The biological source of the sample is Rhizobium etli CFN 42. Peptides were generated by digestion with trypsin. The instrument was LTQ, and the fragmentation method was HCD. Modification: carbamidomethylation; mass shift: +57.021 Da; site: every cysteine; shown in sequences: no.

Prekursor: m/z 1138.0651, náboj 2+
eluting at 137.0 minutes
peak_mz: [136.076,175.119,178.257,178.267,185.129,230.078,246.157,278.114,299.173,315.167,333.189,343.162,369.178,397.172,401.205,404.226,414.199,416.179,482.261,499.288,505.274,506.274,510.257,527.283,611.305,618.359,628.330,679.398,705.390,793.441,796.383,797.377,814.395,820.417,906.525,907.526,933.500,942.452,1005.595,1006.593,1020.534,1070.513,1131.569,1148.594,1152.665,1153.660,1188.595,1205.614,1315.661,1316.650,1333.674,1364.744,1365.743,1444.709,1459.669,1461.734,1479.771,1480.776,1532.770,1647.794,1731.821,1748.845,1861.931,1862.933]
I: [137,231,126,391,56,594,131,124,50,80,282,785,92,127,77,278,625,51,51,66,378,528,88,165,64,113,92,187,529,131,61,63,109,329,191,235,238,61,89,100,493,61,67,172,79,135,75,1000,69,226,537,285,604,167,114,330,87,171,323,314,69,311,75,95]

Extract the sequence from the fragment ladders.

With a charge of 2+, the precursor at m/z 1138.0651 amounts to 2274.116 Da as a neutral molecule.

Starting from water plus a proton (19.018), the y series reads from the C-terminus:
y1 175.119: +156.101 = R
y2 246.157: +71.038 = A
y3 333.189: +87.032 = S
y4 404.226: +71.037 = A
y5 505.274: +101.048 = T
y6 618.359: +113.085 = L/I
y7 705.390: +87.031 = S
y8 820.417: +115.027 = D
y9 933.500: +113.083 = L/I
y10 1020.534: +87.034 = S
y11 1148.594: +128.060 = Q
y12 1205.614: +57.020 = G
y13 1333.674: +128.060 = Q
y14 1461.734: +128.060 = Q
y15 1532.770: +71.036 = A
y16 1647.794: +115.024 = D
y17 1748.845: +101.051 = T
y18 1861.931: +113.086 = L/I
From the last y ion to the whole peptide (MH+): 413.19 = unidentified residues

In the b series, reading runs from the N-terminus and begins at a proton (1.007):
b2 230.078: +229.071 = a gap that fits D + N (order open)
b3 343.162: +113.084 = L/I
b4 414.199: +71.037 = A
b5 527.283: +113.084 = L/I
b6 628.330: +101.047 = T
b? 814.395: +186.065 = a gap that fits W, or A + D, or E + G (order open)
b? 942.452: +128.057 = Q
b? 1070.513: +128.061 = Q

Putting the steps together: (229.071 Da)LALTDAQQGQSLDSLTASAR. This is not a full sequence. Any L could be I.

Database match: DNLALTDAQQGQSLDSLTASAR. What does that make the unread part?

229.071 = DN (calculated 229.070)
Whole peptide: calculated 2274.109 Da, measured 2274.116.

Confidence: 0.99
Matched peaks:
175.119 → y1
185.129 → internal-LA
230.078 → b2
246.157 → y2
299.173 → internal-NLA
315.167 → a3
333.189 → y3
343.162 → b3
397.172 → b4-NH3
401.205 → internal-ALTD
404.226 → y4
414.199 → b4
416.179 → internal-TDAQ
499.288 → a5
505.274 → y5
510.257 → b5-NH3
527.283 → b5
611.305 → b6-NH3
618.359 → y6
628.330 → b6
705.390 → y7
796.383 → b8-H2O
797.377 → b8-NH3
814.395 → b8
820.417 → y8
933.500 → y9
942.452 → b9
1020.534 → y10
1070.513 → b10
1131.569 → y11-NH3
1148.594 → y11
1188.595 → y12-NH3
1205.614 → y12
1315.661 → y13-H2O
1316.650 → y13-NH3
1333.674 → y13
1444.709 → y14-NH3
1461.734 → y14
1532.770 → y15
1647.794 → y16
1731.821 → y17-NH3
1748.845 → y17
1861.931 → y18
1862.933 → y18 13C